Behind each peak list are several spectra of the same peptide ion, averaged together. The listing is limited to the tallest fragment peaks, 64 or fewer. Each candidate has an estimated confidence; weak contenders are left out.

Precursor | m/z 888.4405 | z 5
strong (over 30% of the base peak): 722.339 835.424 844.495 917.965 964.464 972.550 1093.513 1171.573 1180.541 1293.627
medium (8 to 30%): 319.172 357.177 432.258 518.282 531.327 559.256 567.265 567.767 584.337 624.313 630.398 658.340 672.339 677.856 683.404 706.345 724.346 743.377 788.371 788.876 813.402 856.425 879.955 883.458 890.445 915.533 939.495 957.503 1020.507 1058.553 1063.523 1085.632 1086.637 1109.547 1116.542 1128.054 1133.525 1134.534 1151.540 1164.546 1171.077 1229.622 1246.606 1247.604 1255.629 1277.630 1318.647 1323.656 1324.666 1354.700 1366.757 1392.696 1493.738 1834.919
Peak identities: y8 1109.547; y10 +DV 1323.656; y12 +GL 1493.738; y15 +PIM 1834.919; y15++ 917.965; y18++ +SGF 1063.523; y21++ +SGA 1171.077; y37+++ 1318.647; b6 584.337; b7 +V 683.404; b27-H2O++ 1293.627; y21++ isotope 1171.573; y10 isotope 1324.666
First choice: GDKLAVVSTANQDSPLMGEAISGASGFPIMGLDVWEHAYYLK, low, 60%

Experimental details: The analysed material came from Escherichia coli. Which fragmentation method? HCD.